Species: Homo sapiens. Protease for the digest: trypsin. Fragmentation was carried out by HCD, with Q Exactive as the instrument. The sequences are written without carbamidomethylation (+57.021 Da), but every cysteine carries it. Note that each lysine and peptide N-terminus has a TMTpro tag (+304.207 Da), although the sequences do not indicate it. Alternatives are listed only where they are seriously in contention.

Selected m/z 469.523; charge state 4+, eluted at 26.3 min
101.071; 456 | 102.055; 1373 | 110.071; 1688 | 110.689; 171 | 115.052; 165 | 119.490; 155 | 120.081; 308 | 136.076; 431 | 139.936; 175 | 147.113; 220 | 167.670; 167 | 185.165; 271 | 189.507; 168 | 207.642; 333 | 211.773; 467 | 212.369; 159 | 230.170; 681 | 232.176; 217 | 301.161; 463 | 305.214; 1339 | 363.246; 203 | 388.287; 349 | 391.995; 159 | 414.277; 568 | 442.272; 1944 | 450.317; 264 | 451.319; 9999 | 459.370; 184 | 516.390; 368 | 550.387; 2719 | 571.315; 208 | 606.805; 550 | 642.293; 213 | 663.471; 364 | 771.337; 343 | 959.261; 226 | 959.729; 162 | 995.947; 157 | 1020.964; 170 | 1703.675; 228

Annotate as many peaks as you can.
101.071 immonium Q
102.055 immonium E
110.071 immonium H
305.214 whole tag
414.277 a1
442.272 b1
451.319 y1
550.387 y2
571.315 b2
606.805 b7++
663.471 y3

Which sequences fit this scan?
HEQNRQDLVK
Confidence: 99%
Could also be: none

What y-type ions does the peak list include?
y1, y2 and y3.

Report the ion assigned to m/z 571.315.
The m/z 571.315 peak is b2, meaning the first 2 residues (HE), charge 1+.

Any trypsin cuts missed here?
1 altogether: after R5.